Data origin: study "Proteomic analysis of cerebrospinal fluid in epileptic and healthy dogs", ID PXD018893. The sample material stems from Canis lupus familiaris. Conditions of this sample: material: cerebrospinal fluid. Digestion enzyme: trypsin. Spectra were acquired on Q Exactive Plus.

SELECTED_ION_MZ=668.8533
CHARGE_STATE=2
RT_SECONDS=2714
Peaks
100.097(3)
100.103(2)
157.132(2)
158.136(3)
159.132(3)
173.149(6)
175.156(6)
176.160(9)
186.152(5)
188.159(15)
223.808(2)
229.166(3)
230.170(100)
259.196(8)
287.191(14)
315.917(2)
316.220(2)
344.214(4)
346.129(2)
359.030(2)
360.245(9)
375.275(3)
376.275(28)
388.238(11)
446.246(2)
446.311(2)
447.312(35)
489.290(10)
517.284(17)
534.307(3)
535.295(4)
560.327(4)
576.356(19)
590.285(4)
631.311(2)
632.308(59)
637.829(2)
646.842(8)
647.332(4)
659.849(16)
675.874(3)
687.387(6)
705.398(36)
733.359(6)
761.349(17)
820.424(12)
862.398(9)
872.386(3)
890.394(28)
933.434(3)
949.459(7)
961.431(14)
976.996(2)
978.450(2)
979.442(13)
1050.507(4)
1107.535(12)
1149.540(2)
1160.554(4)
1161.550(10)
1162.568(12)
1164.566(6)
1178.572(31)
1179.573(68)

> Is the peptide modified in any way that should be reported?
Yes: a TMT 6/10/11-plex tag on the N-terminus and a TMT 6/10/11-plex tag on K8.

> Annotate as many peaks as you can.
376.275	y1
447.312	y2
576.356	y3
705.398	y4
820.424	y5
949.459	y6
1050.507	y7
287.191	b1
388.238	b2
517.284	b3
632.308	b4
761.349	b5
890.394	b6
961.431	b7
687.387	y4-H2O
872.386	b6-H2O
259.196	a1
360.245	a2
489.290	a3
733.359	a5
862.398	a6
933.434	a7
659.849	p-H2O(2+)
230.170	cleaved tag

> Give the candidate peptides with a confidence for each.
(tmt)-GTEDEEAK(tmt)
Chance of being right: 99%

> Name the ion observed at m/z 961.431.
m/z 961.431 is assigned as b7, that is, the first 7 residues (GTEDEEA), charge 1+.